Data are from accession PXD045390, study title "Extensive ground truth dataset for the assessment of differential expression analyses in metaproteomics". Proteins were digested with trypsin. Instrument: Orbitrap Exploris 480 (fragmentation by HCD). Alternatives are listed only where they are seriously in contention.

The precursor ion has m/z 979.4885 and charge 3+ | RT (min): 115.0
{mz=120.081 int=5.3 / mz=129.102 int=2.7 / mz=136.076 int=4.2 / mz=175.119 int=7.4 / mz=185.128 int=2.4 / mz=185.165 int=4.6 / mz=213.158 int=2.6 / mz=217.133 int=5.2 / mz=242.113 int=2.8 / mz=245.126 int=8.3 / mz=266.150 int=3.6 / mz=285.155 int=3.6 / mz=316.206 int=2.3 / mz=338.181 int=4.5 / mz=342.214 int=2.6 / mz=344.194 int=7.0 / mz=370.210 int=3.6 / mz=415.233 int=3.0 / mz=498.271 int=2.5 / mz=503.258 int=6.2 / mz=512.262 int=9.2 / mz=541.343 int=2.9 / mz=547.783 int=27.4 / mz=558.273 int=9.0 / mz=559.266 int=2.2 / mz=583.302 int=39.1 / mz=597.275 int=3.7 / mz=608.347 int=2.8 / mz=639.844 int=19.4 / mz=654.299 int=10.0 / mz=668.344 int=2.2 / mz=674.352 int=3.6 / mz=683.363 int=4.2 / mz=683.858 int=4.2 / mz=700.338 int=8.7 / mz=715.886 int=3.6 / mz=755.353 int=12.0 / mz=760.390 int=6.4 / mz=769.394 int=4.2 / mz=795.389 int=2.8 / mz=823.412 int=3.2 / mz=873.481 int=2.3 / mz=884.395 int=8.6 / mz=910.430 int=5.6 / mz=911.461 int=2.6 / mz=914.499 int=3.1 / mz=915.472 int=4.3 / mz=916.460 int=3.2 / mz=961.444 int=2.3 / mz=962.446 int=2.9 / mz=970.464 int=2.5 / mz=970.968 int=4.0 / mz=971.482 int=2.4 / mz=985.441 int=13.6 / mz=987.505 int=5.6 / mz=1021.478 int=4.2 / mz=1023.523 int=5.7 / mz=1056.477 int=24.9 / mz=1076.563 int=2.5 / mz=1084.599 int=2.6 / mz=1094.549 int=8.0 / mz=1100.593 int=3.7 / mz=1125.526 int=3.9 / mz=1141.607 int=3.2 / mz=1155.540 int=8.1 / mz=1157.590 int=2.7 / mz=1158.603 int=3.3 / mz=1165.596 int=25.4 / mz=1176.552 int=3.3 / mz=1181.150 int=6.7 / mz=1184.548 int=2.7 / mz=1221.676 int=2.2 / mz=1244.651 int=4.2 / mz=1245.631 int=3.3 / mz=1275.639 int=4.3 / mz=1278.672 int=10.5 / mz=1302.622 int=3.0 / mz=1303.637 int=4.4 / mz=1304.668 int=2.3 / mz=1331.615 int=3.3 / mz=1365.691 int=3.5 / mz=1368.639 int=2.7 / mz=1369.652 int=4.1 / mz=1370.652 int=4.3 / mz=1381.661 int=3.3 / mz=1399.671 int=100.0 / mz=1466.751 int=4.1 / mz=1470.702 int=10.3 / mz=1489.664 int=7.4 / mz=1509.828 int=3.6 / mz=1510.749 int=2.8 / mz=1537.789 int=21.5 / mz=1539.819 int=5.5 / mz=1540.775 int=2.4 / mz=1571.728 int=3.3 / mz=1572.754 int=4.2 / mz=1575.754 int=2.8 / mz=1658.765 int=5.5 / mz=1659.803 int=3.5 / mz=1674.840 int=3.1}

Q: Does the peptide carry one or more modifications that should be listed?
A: Yes, the peptide has carbamidomethylation on C25.

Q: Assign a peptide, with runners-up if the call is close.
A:
* DSQARPPASLAALSTAPFVATETGC(cam)VYR (0.99)

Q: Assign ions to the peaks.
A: 175.119 is y1+, 338.181 is y2+, 597.275 is y4+, 654.299 is y5+, 755.353 is y6+, 884.395 is y7+, 985.441 is y8+, 1056.477 is y9+, 1155.540 is y10+, 1302.622 is y11+, 1399.671 is y12+, 700.338 is y12++, 1470.702 is y13+, 1571.728 is y14+, 1658.765 is y15+, 558.273 is b5+, 823.412 is b8+, 910.430 is b9+, 1023.523 is b10+, 512.262 is b10++, 1094.549 is b11+, 547.783 is b11++, 1165.596 is b12+, 583.302 is b12++, 1278.672 is b13+, 639.844 is b13++, 1365.691 is b14+, 683.363 is b14++, 1466.751 is b15+, 1537.789 is b16+, 769.394 is b16++, 1381.661 is b27++, 503.258 is b10-H2O++, 1076.563 is b11-H2O+, 674.352 is b14-H2O++, 760.390 is b16-H2O++, 185.128 is internal-LA, 217.133 is internal-PF-CO, 245.126 is internal-PF, 266.150 is internal-PPA, 344.194 is internal-PFV, 415.233 is internal-APFV, 120.081 is imm(F), 136.076 is imm(Y)